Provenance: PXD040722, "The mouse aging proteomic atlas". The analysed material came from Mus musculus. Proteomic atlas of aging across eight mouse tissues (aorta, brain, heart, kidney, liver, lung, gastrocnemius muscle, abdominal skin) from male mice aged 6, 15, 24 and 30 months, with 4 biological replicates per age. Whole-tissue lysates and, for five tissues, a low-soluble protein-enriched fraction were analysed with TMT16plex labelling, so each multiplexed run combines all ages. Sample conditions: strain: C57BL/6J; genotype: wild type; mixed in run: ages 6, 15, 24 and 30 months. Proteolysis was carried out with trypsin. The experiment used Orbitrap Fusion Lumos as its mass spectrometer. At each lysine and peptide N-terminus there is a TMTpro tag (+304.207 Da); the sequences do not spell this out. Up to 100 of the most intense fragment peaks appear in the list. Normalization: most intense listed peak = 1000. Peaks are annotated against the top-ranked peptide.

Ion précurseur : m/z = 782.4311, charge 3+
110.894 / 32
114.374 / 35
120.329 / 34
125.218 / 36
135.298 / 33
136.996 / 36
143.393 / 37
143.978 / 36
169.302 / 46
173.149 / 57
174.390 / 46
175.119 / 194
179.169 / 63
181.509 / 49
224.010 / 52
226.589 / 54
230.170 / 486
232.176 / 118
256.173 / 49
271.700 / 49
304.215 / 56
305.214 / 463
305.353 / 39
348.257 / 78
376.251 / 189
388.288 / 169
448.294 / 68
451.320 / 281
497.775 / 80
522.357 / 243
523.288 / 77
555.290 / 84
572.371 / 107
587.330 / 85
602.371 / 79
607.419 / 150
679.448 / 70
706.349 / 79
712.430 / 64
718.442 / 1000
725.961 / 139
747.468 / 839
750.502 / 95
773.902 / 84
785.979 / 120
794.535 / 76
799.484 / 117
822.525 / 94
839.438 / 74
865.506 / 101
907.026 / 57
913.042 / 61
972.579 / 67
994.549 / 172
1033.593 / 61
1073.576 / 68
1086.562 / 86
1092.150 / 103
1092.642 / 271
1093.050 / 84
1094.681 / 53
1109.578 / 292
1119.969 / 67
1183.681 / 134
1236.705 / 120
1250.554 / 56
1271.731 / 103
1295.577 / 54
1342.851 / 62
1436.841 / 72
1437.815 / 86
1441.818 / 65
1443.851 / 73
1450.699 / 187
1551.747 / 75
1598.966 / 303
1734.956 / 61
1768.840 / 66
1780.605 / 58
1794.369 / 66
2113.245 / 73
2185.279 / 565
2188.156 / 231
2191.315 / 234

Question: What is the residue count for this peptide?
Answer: Length: 12 residues.

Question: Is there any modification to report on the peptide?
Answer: No.

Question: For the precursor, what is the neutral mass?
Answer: Mass (neutral) 2344.271 Da, computed as (m/z − 1.00728) × 3.

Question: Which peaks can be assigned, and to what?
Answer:
175.119	y1
304.215	y2²⁺
305.214	cleaved tag
448.294	b3²⁺
497.775	y5²⁺
555.290	y6²⁺
607.419	y2
718.442	y3-H2O
794.535	b2
865.506	y4
994.549	y5
1109.578	y6
1236.705	b6
1450.699	y9
1551.747	y10

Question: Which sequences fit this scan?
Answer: {"GKTPEDDEEEKR": "99%"}

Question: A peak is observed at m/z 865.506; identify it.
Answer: The ion observed at m/z 865.506 is y4. It represents the last 4 residues (EEKR), charge 1+.

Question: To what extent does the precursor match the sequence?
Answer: Since the calculated m/z is 782.4303, the error works out to +1.0 ppm.